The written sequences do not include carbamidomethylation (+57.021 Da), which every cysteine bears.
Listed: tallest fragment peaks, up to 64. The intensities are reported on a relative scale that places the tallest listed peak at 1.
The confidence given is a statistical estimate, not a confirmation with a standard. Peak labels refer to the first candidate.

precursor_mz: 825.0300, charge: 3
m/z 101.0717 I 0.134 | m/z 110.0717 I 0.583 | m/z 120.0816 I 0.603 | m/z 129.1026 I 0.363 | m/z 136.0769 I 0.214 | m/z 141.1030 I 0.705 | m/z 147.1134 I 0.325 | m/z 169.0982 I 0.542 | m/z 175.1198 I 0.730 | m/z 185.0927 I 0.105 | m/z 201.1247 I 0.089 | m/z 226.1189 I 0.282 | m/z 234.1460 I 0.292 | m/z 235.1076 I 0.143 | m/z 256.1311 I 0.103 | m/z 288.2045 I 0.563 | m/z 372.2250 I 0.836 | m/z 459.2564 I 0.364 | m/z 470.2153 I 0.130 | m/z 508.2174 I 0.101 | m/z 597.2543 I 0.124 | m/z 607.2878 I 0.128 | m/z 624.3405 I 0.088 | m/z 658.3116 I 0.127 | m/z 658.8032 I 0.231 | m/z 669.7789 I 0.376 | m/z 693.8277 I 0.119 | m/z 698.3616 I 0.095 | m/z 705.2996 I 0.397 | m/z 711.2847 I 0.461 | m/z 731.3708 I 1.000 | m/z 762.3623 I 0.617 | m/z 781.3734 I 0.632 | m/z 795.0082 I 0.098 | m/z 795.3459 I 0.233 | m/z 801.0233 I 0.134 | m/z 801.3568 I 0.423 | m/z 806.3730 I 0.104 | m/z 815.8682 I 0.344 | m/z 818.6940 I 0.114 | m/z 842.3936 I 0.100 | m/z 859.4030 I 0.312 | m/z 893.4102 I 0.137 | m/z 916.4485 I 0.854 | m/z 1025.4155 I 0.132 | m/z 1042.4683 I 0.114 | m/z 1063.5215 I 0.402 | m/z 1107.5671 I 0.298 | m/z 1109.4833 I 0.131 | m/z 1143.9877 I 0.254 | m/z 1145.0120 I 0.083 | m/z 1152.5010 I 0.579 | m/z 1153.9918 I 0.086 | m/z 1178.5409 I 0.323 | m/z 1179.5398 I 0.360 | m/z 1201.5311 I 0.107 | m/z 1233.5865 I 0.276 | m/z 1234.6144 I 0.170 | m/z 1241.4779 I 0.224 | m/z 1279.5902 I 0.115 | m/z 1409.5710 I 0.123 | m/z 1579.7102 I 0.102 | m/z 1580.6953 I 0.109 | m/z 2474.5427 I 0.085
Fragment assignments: y(1) (147.1134); y(3) (372.2250); y(4) (459.2564); y(7) (731.3708); y(9) (916.4485); y(10) (1063.5215); y(11) (1178.5409); y(12) (1279.5902); y(15) (1579.7102); y(21) 2+ (1152.5010); y(22) 3+ (801.0233); b(2) (169.0982); b(3) (256.1311); b(8) (893.4102); b(11) 2+ (597.2543); b(13) (1409.5710); b(13) 2+ (705.2996); y(1)-H2O (129.1026); y(8)-NH3 (842.3936); y(21)-NH3 2+ (1143.9877); a(2) (141.1030); prec-H2O 3+ (818.6940); PS internal (185.0927); PQ internal (226.1189); Imm-Q (101.0717); Imm-H (110.0717); Imm-F (120.0816); y(22) 3+ isotope (801.3568); y(11) isotope (1179.5398)
What it could be:
1) APSEEELHGDQTDFGQGSQSPQK as its M+1 isotope | 80%
2) APSEEELHGDQ[+0.9840]TDFGQGSQSPQK | 10%
Species: Homo sapiens
Observed mass: 2472.068 Da (M+1 peak)

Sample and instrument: Sample origin: Homo sapiens. Conditions of this sample: material: cells; extract: HLA class I bound peptides (immunoprecipitation); fraction: SCX fraction 1. Fragmentation | HCD.